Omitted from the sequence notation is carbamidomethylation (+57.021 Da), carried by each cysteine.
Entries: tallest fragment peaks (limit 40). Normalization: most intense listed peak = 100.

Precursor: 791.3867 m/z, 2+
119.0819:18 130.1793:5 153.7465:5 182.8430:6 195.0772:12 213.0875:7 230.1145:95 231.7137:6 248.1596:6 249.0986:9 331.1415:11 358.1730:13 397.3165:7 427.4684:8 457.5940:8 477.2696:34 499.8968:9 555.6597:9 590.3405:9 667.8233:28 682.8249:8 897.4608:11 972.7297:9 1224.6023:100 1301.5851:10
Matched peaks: y2+ +TK = 248.1596 | y4+ +TQ = 477.2696 | y5+ +L = 590.3405 | y7+ +CF = 897.4608 | y10+ +PTE = 1224.6023 | b2+ +TQ = 230.1145 | b3+ +Q = 358.1730 | y11-H2O++ = 667.8233 | b2-NH3+ = 213.0875
Proposed peptide: TQQPTECFLTQTK (very strong)
Modifications: only the fixed ones
Monoisotopic mass: 1580.7505 Da
Error: +5.3 ppm
Intensity explained: 69%
Protein's organism: Mus musculus
Precursor neutral mass: 1580.759 Da
Order taken from the database: T1-Q2, P4-E6, C7-F8, T10-Q11, T12-K13

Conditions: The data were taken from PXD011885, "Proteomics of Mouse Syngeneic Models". Species: Mus musculus. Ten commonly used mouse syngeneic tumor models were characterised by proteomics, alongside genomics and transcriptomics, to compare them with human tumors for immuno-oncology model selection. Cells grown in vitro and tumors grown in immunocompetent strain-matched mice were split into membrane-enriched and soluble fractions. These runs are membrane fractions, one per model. Conditions of this sample: strain: A20; tumor type: B cell lymphoma; extract: membrane-enriched fraction. Digest: trypsin. MS2 spectra: HCD, acquired on Q Exactive.